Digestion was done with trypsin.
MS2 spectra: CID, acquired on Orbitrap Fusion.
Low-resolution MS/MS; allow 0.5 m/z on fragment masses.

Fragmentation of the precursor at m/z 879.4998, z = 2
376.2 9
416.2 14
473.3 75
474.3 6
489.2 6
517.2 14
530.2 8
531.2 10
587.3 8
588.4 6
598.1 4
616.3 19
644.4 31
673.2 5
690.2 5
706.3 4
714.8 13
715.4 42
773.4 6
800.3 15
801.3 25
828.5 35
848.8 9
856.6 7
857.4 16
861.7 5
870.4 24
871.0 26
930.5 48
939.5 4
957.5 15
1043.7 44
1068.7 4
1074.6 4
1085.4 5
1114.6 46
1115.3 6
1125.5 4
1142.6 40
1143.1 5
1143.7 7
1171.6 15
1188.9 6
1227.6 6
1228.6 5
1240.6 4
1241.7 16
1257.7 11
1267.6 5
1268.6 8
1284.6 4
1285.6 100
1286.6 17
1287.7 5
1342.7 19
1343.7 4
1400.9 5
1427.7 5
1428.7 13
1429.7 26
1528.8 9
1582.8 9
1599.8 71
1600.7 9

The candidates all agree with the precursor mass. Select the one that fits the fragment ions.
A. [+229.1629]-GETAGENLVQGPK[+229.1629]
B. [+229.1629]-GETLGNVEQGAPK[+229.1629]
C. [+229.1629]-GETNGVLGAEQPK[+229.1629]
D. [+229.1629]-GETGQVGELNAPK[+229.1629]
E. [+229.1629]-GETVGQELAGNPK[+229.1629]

Select E ([+229.1629]-GETVGQELAGNPK[+229.1629]). Per candidate, the matched b and y ions number 11 for A, 9 for B, 9 for C, 9 for D and 21 for E.

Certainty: firm, 99%
Matched peaks: 376.2 is y1 | 473.3 is y2 | 587.3 is y3 | 644.4 is y4 | 715.4 is y5 | 828.5 is y6 | 957.5 is y7 | 1085.4 is y8 | 1142.6 is y9 | 1241.7 is y10 | 1342.7 is y11 | 416.2 is b2 | 517.2 is b3 | 616.3 is b4 | 673.2 is b5 | 801.3 is b6 | 930.5 is b7 | 1043.7 is b8 | 1114.6 is b9 | 1171.6 is b10 | 1285.6 is b11 | 939.5 is y7-H2O | 1068.7 is y8-NH3 | 1125.5 is y9-NH3 | 1267.6 is b11-H2O | 1268.6 is b11-NH3 | 489.2 is a3 | 773.4 is a6 | 1257.7 is a11 | 870.4 is precursor-H2O 2+ | 474.3 is y2 isotope | 1286.6 is b11 isotope | 1343.7 is y11 isotope